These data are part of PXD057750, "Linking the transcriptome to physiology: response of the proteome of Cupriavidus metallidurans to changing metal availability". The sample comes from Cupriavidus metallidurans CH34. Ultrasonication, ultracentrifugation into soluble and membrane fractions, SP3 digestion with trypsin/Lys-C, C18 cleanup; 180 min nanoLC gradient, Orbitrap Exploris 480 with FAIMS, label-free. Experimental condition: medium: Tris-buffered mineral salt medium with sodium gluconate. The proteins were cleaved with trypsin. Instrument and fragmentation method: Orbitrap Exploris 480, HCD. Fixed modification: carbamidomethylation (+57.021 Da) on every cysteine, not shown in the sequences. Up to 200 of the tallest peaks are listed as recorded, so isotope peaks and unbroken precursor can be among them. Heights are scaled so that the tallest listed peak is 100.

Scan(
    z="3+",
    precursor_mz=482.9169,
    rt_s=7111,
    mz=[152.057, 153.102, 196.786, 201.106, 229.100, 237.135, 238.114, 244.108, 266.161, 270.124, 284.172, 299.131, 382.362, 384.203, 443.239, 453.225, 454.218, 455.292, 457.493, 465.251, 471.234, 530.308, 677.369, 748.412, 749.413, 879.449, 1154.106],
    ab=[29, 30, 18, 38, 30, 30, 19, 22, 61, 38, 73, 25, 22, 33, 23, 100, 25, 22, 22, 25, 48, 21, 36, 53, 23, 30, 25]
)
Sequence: QWGVPMAFFVHK
ID confidence: 0.99
Elemental formula: C71H99N17O14S
Theoretical neutral mass: 1445.7278 Da
Precursor mass error: +0.7 ppm
Matched intensity: 70%
Backbone bonds with an ion: 6 of 11
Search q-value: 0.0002
Organism: Cupriavidus metallidurans
Measured neutral mass: 1445.729 Da
Stretches of unproven order: Q1-V4, F9-V10, H11-K12
Fragment annotation: 284.17: y2, 530.31: y4, 677.37: y5, 748.41: y6, 879.45: y7, 471.23: b4, 266.16: y2-H2O, 453.23: b4-H2O, 443.24: a4, 201.11: int(PM-CO), 229.10: int(PM), 237.14: int(VH), 244.11: int(WG), 384.20: int(FVH), 465.25: int(AFFV), 749.41: y6 13C